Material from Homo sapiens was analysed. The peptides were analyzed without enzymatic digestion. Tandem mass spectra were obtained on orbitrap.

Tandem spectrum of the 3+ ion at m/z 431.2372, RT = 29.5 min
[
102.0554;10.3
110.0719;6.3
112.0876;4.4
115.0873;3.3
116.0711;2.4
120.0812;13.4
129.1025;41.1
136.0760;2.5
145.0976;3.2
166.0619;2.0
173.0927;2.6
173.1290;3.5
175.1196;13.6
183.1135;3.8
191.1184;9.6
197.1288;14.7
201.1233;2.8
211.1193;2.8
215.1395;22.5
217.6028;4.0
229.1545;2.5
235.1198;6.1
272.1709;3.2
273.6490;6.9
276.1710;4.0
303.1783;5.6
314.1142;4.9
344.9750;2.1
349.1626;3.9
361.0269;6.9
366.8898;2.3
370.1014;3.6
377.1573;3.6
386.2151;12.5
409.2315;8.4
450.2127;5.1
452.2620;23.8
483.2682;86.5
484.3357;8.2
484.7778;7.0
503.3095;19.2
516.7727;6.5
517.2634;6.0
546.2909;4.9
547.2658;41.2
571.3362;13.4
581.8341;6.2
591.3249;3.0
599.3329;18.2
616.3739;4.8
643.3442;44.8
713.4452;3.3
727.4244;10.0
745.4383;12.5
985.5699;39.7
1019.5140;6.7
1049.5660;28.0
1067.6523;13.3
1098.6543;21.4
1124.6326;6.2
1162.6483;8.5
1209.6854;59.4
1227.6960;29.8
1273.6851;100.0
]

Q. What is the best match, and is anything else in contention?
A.
* ELARFKPM(ox)QR, confident, 99%

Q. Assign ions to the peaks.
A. a1 at 102.0554, imm(R-NH3) at 112.0876, imm(F) at 120.0812, y1 at 175.1196, a2 at 215.1395, y2 at 303.1783, y3-CH4SO at 386.2151, y3 at 450.2127, b4-H2O at 452.2620, y4-CH4SO at 483.2682, internal ARFK at 503.3095, y8-NH3²⁺ at 516.7727, y4 at 547.2658, y9²⁺ at 581.8341, b5-H2O at 599.3329, b6-H2O at 727.4244, b6 at 745.4383, y8-CH4SO at 985.5699, y8 at 1049.5660, y9-CH4SO at 1098.6543, y9 at 1162.6483

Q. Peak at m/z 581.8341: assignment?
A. Ion: y9²⁺. m/z: 581.8341. Corresponds to the last 9 residues (LARFKPMQR), charge 2+.

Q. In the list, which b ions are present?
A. b6.